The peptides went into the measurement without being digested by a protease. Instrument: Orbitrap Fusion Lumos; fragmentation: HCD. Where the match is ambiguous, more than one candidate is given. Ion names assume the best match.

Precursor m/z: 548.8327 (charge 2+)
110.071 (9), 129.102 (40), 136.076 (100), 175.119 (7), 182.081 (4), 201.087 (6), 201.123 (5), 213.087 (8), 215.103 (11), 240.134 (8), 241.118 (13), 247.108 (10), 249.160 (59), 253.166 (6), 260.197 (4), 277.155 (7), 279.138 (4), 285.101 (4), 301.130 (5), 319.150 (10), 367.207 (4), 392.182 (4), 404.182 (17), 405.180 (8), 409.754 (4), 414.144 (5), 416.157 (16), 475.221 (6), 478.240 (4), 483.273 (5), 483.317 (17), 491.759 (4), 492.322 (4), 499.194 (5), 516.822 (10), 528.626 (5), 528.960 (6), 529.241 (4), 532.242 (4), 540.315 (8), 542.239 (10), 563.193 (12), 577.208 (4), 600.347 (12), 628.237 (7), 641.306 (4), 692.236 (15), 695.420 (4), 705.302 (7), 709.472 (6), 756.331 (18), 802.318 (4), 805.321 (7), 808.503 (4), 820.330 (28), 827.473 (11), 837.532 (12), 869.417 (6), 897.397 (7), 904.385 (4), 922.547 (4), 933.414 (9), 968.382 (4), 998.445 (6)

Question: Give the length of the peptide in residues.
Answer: It contains 9 residues.

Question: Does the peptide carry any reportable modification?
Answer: None to report.

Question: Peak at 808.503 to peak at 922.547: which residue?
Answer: The gap equals 114.044 and corresponds to asparagine (N), which has a residue mass of 114.043.

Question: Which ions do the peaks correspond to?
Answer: 175.119 [y1 +R]; 600.347 [y5]; 827.473 [y7 +NL]; 695.420 [b6]; 808.503 [b7 +I]; 922.547 [b8 +N]; 253.166 [b2-NH3]; 367.207 [b3-NH3]; 540.315 [p-NH3^2]

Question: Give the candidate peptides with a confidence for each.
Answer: LRNLPTINR (confidence 0.99)

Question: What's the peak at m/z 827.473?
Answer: m/z 827.473 is labelled y7, which refers to the last 7 residues (NLPTINR), charge 1+.

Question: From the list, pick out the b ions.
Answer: b6, b7 and b8.

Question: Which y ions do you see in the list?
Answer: y1, y5 and y7.